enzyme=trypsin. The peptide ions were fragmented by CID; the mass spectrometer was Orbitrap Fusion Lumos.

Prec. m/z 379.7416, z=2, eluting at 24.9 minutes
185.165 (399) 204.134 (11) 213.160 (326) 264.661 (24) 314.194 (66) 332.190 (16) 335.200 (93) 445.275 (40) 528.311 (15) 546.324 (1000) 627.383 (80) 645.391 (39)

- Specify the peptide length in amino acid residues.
  Length: 7 residues.

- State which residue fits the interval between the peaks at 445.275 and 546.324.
  Gap 101.049: threonine (T), residue mass 101.048.

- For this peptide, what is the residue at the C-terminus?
  Lysine (K)

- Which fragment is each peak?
  204.134 -> y2 +GK | 332.190 -> y3 +Q | 445.275 -> y4 +L | 546.324 -> y5 +T | 645.391 -> y6 +V | 213.160 -> b2 +IV | 528.311 -> y5-H2O | 264.661 -> y5-H2O^2 | 627.383 -> y6-H2O | 314.194 -> y6-H2O^2 | 185.165 -> a2

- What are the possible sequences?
  IVTLQGK
Match confidence: very strong

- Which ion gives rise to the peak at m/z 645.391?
  Peak m/z 645.391 -> y6: the last 6 residues (VTLQGK), charge 1+.